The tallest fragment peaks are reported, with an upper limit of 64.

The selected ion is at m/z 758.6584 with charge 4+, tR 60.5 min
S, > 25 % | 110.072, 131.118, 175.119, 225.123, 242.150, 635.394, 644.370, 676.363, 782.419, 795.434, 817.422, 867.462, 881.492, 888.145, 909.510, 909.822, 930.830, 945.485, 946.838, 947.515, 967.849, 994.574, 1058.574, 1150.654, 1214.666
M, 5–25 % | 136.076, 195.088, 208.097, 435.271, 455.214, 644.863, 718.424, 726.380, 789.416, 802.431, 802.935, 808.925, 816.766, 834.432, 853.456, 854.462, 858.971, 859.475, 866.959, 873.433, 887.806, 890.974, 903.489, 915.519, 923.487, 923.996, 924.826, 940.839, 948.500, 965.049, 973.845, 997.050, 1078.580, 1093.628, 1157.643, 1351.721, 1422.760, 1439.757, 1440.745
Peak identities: 175.119 [y1 +R] | 435.271 [y3 +FI] | 635.394 [y5 +SL] | 782.419 [y6 +M[Oxidation]] | 945.485 [y7 +Y] | 1058.574 [y8 +L] | 1157.643 [y9 +V] | 1214.666 [y10 +G] | 1351.721 [y11 +H] | 676.363 [y11^2+] | 1422.760 [y12 +A] | 834.432 [y15^2+ +SSA] | 890.974 [y16^2+ +L] | 947.515 [y17^2+ +L] | 997.050 [y18^2+ +V] | 1078.580 [y19^2+ +Y] | 887.806 [y24^3+] | 930.830 [y25^3+ +E] | 242.150 [b2 +LQ] | 718.424 [y6-CH4SO] | 881.492 [y7-CH4SO] | 994.574 [y8-CH4SO] | 802.431 [y15-CH4SO^2+] | 858.971 [y16-CH4SO^2+] | 915.519 [y17-CH4SO^2+] | 965.049 [y18-CH4SO^2+] | 225.123 [b2-NH3] | 455.214 [b4-NH3] | 195.088 [internal HG] | 110.072 [imm. H] | 136.076 [imm. Y] | 802.935 [y15-CH4SO^2+ isotope] | 859.475 [y16-CH4SO^2+ isotope] | 888.145 [y24^3+ isotope]
Proposed sequence: LQETLGPHYVLLSSAAHGVLYM[Oxidation]SLFIR
Match probability: 99%
PTMs: oxidation on M22 | Intensity explained: 57% | Bond coverage: 17 of 26 | Source protein: Phosphatidylinositol polyphosphate 5-phosphatase type IV (INPP5E, Q9NRR6) | Order not shown by the fragments: L1-Q2, T4-H8, S13-A15, S23-L24, F25-I26

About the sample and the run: Biological source: Homo sapiens. The proteins had been digested by trypsin. The fragments were produced by HCD.